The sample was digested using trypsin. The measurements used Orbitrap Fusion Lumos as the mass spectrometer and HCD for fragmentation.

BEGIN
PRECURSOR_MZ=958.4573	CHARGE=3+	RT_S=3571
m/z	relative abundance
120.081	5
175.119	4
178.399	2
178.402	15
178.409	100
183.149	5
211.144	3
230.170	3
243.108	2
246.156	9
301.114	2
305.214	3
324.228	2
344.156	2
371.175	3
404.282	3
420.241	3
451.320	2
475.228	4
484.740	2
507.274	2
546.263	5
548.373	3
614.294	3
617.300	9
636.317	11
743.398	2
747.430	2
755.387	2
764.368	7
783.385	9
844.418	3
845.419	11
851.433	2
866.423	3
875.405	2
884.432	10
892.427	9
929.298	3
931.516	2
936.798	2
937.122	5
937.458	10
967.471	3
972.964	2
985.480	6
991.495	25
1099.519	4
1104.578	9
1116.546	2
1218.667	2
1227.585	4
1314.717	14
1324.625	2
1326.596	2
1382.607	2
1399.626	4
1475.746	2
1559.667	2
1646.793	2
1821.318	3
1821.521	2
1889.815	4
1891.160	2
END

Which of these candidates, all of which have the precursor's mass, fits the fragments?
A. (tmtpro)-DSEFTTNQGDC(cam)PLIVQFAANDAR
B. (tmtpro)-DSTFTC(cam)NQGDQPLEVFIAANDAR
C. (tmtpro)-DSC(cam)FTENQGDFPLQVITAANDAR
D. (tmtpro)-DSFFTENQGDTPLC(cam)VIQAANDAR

Answer: A, (tmtpro)-DSEFTTNQGDC(cam)PLIVQFAANDAR. The b and y ion matches total 21 for A, 10 for B, 8 for C and 8 for D.

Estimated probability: 0.90
Peak labels: y1 175.12, y2 246.16, y4 475.23, y5 546.26, y6 617.30, y7 764.37, y8 892.43, y9 991.50, y10 1104.58, y12 1314.72, y15 1646.79, b1 420.24, b2 507.27, b3 636.32, b4 783.39, b5 884.43, b6 985.48, b7 1099.52, b8 1227.59, b10 1399.63, b11 1559.67, y3-NH3 344.16, y8-NH3 875.41, b5-H2O 866.42, b6-H2O 967.47, b10-NH3 1382.61, a4 755.39, internal-PL-CO 183.15, internal-PL 211.14, internal-NQ 243.11, internal-QGD 301.11, internal-PLI 324.23, internal-C(cam)PL 371.18, Imm-F 120.08, tag ion 305.21